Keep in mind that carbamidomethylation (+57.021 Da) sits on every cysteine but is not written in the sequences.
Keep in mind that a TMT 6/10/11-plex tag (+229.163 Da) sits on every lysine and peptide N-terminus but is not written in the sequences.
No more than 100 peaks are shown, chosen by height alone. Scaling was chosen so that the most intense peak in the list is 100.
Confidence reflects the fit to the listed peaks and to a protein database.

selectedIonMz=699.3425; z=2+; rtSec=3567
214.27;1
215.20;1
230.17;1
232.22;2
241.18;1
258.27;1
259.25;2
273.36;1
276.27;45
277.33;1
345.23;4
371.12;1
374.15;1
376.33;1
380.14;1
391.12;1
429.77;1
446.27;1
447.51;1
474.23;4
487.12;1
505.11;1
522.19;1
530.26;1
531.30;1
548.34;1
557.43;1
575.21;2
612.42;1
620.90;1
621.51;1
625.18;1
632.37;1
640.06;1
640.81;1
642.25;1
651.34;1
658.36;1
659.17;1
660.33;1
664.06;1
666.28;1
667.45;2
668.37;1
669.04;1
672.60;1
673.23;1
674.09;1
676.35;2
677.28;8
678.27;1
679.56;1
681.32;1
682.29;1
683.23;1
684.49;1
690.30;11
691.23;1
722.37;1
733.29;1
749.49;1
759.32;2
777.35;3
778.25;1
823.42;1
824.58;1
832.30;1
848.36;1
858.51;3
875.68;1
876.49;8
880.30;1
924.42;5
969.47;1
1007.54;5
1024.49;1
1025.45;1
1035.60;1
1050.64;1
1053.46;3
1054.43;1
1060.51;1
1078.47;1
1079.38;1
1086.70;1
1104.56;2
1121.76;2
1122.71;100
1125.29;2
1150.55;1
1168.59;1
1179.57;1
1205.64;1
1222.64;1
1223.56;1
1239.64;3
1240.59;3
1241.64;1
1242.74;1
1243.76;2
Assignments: 276.27 = y2, 924.42 = y8, 1053.46 = y9, 345.23 = b1, 474.23 = b2, 676.35 = b4, 777.35 = b5, 876.49 = b6, 1007.54 = b7, 1122.71 = b8, 759.32 = b5-18, 858.51 = b6-18, 1104.56 = b8-18, 690.30 = prec-18^2, 778.25 = b5+i, 1054.43 = y9+i
Best hit: DETTTVMDTR
Estimated probability: 0.99
PTMs: only the fixed ones; Elemental formula: C53[13C]4H97N14[15N]O23S; Intensity explained: 74%; Bond coverage: 7 of 9; From protein: ABC3 transporter permease C-terminal domain-containing protein (PAPYR_3178, A0ABQ8UQ25); Protein positions: 971-980; Order not shown by the fragments: T9-R10

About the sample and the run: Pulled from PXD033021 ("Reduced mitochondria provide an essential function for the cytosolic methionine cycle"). Sample source (organism): Paratrimastix pyriformis. The sample: material: cells; tmt channels: differential centrifugation subcellular fractions (LOPIT). The proteins had been digested by trypsin. The measurements used Orbitrap Fusion as the mass spectrometer and CID for fragmentation. Fragment m/z values are accurate only to about 0.5.